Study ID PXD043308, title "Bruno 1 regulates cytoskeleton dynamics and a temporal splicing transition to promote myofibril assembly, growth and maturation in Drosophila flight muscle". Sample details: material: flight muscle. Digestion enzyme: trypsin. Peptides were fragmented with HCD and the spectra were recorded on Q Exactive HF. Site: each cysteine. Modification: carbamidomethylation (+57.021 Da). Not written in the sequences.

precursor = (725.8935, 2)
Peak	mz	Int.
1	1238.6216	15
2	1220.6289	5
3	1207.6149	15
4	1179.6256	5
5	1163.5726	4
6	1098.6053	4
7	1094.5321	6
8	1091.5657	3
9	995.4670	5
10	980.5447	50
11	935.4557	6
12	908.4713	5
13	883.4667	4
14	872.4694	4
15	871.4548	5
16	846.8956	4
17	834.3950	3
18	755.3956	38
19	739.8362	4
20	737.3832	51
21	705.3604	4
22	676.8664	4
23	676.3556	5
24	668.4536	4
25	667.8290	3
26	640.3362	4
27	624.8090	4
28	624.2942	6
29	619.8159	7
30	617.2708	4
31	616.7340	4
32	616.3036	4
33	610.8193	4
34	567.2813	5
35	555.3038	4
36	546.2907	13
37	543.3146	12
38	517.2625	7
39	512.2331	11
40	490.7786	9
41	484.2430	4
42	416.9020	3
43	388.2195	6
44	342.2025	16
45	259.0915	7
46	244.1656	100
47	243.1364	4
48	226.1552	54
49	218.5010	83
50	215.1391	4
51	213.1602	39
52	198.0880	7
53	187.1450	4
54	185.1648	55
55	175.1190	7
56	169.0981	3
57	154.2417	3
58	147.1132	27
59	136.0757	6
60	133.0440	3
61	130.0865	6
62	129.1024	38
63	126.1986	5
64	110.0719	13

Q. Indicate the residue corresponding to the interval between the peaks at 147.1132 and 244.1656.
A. gap=97.0524; residue=proline (P); residue mass=97.0528

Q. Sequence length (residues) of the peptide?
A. The peptide is 13 residues long.

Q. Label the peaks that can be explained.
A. 244.1656 y2 | 185.1648 a2 | 226.1552 y2-18 | 737.3832 y7-18 | 980.5447 y9 | 213.1602 b2 | 129.1024 y1-18 | 755.3956 y7 | 147.1132 y1 | 342.2025 b3 | 1238.6216 y11 | 1207.6149 b11 | 546.2907 y10-18(2+) | 543.3146 y5 | 512.2331 internal-PDEGL | 490.7786 y9(2+) | 619.8159 y11(2+) | 259.0915 internal-EE | 388.2195 b7-18(2+) | 130.0865 y1-17 | 1094.5321 b10 | 567.2813 internal-PKPDE | 1220.6289 y11-18 | 1179.6256 a11 | 676.3556 y12(2+) | 908.4713 b8 | 484.2430 internal-EEPK | 215.1391 internal-IE-28 | 640.3362 y6-18 | 610.8193 y11-18(2+) | 243.1364 internal-IE | 555.3038 y10(2+) | 1091.5657 y10-18

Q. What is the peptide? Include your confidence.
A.
- VIEEPKPDEGLPK	0.99

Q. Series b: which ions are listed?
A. b2, b3, b8, b10 and b11.